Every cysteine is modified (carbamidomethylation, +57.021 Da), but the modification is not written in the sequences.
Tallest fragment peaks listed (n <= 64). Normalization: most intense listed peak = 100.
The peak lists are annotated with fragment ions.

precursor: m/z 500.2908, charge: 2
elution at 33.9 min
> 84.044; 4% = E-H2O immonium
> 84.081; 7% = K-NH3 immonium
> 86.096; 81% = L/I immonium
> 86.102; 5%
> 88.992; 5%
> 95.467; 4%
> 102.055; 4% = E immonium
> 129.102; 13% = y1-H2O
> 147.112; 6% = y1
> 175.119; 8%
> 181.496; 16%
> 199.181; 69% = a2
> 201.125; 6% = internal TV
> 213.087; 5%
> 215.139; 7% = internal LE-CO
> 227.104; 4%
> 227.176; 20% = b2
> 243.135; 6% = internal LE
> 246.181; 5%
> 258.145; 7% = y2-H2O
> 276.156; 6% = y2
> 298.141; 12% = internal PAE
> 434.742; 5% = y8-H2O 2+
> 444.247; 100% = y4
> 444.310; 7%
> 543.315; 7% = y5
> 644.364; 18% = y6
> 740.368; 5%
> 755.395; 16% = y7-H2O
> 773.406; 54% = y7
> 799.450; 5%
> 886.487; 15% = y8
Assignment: LLETVPAEK [0.99]
Modified residues: none | Molecular formula: C45H78N10O15 | Calculated monoisotopic mass: 998.5648 Da | Precursor mass error: +2.2 ppm | Explained intensity: 87% | Bonds covered: 7 of 8 | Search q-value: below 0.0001 | Protein match: DEAD/DEAH box helicase domain-containing protein (TGME49_309570, A0A125YHN4) | Location: 557-565 | Protein's organism: Toxoplasma gondii

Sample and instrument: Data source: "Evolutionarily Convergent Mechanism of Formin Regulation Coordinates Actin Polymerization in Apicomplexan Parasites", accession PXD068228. Biological source: Toxoplasma gondii ME49. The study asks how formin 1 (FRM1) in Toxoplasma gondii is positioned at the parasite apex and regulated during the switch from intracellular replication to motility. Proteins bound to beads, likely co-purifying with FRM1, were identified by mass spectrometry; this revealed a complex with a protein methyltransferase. Experimental condition: strain: ME49; extract: in-gel tryptic digest. Digestion protease: trypsin. Note that the instrument was Orbitrap Eclipse.